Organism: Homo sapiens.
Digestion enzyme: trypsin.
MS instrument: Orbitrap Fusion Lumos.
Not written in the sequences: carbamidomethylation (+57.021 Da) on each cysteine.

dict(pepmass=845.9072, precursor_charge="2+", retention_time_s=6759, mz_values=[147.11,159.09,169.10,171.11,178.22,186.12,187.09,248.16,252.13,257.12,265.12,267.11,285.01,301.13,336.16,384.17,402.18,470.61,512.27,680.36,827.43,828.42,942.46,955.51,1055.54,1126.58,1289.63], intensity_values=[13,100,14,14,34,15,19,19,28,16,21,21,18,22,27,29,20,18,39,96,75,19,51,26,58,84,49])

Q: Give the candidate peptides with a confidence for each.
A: GGWTYAIDFPATYTK
Probability: 0.99

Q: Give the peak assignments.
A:
159.09 → imm. W
680.36 → y6
1126.58 → y10
827.43 → y7
1055.54 → y9
942.46 → y8
1289.63 → y11
512.27 → y4
384.17 → b4-H2O
336.16 → TYA internal
301.13 → b3
265.12 → TY internal
402.18 → b4
248.16 → y2
169.10 → PA internal
147.11 → y1

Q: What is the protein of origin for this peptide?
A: Tectonin beta-propeller repeat-containing protein 1 (TECPR1, Q7Z6L1), residues 136 to 150.

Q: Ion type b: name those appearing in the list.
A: b3 and b4.

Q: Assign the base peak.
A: Identity of m/z 159.09: imm. W - the immonium ion of tryptophan.

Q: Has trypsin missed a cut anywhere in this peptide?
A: Missed cleavages: none.